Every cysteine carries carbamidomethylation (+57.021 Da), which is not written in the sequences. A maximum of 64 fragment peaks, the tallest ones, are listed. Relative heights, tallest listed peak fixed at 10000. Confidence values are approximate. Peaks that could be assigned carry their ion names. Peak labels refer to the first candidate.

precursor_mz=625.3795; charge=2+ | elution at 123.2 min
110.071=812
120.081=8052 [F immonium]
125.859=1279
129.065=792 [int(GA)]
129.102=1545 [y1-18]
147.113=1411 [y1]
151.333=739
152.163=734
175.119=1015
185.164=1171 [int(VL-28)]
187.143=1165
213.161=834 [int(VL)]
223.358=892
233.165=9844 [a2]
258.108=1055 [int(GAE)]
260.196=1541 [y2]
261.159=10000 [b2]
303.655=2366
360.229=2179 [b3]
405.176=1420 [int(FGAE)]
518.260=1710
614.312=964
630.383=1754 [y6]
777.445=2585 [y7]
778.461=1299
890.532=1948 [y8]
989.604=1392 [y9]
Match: LFVLFGAEILK
Confidence: 0.99
Other candidates: none in contention
PTMs: none | Chemical formula: C63H100N12O14 | Calculated mass: 1248.7482 Da | Matched intensity: 79% | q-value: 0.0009

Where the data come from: The study covers Caenorhabditis elegans and Homo sapiens. Proteins were proteolysed with trypsin. Fragmentation was carried out by HCD, with Q Exactive HF as the instrument.